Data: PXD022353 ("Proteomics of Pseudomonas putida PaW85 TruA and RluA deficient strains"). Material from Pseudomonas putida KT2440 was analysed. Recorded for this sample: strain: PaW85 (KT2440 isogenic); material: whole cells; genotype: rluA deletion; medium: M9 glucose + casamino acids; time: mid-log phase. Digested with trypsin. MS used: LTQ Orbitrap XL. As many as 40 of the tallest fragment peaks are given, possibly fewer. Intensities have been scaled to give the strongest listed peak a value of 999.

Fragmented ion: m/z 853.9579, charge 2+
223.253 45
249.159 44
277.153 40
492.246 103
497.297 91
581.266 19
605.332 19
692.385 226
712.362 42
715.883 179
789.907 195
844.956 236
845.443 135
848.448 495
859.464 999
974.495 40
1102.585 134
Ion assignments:
m/z 249.159: a2
m/z 277.153: b2
m/z 492.246: b4
m/z 497.297: y4
m/z 605.332: b5
m/z 715.883: y12++
m/z 844.956: p-H2O++
m/z 845.443: p-NH3++
m/z 848.448: b7
m/z 859.464: y7
m/z 974.495: y8
m/z 1102.585: y9
Suggested sequence: LYSQIKDPQHHGRK (0.90)
Modifications: none; Calculated mass: 1705.9012 Da; Precursor mass error: +0.0 ppm; Intensity explained: 83%; Backbone bonds with an ion: 6 of 13; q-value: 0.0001; Protein's organism: Pseudomonas putida; Order taken from the database: L1-Y2, S3-Q4, P8-H10, H11-K14